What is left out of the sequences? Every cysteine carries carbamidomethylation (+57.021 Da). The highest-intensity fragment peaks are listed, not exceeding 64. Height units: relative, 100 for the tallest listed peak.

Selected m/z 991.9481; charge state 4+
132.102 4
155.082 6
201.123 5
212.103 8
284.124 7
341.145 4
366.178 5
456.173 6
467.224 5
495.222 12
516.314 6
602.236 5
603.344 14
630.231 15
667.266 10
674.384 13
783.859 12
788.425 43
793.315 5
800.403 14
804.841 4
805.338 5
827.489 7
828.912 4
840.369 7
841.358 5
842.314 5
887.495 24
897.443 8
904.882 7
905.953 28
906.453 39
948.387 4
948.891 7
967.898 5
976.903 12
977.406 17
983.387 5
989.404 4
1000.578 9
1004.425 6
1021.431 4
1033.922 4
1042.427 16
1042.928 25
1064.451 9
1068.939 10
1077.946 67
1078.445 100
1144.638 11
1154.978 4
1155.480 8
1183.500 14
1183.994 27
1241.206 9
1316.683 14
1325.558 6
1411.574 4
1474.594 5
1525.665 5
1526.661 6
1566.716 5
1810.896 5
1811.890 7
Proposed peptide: SSSCAHPDHTKEAAEAESGMAPGGPGEGDGSLVNASRDLL
Posterior probability: 99%
Modified residues: only the fixed ones | Formula: C160H254N50O64S2 | Theoretical neutral mass: 3963.7599 Da | Error: +0.8 ppm | Matched intensity: 87% | Bonds covered: 20 of 39 | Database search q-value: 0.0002 | Protein: Isoform 2 of ATP-dependent RNA helicase DHX30 (DHX30, Q7L2E3-2) | Location: 36-75 | Organism: Homo sapiens | Precursor neutral mass: 3963.763 Da
Labelled peaks: 1078.445 is b21 2+ iso1; 1077.946 is b21 2+; 788.425 is y7; 906.453 is y19 2+ iso1; 905.953 is y19 2+; 1183.994 is b24 2+ iso1; 1042.928 is b20 2+ iso1; 887.495 is y8; 977.406 is b19 2+ iso1; 1042.427 is b20 2+; 630.231 is b6; 800.403 is y16 2+; 603.344 is y5; 1183.500 is b24 2+; 1316.683 is y13; 674.384 is y6; 495.222 is int(PGGPGE); 976.903 is b19 2+; 1144.638 is y11; 1068.939 is b21-H2O 2+; 1000.578 is y9; 1155.480 is b23 2+ iso1; 212.103 is int(PGG); 897.443 is y19-NH3 2+; 904.882 is b17 2+; 840.369 is b16 2+; 948.891 is b18 2+ iso1; 1811.890 is y19 iso1; 284.124 is int(PGE); 516.314 is y4; 155.082 is int(PG); 456.173 is int(PGEGD); 201.123 is int(SL); 805.338 is b15 2+ iso1; 366.178 is int(PGGPG); 602.236 is a6; 1474.594 is b31-NH3 2+; 842.314 is b8; 967.898 is b19-H2O 2+; 1810.896 is y19; 132.102 is y1; 341.145 is int(GPGE); 948.387 is b18 2+; 804.841 is b15 2+; 1033.922 is b20-NH3 2+; 828.912 is y17 2+; 1154.978 is b23 2+

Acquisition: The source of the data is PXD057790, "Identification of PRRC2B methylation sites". The specimen is from Homo sapiens. Conditions of this sample: strain: HEK 293T; extract: chymotrypsin digest. enzyme=chymotrypsin. Mass spectrometer Q Exactive, fragmentation HCD.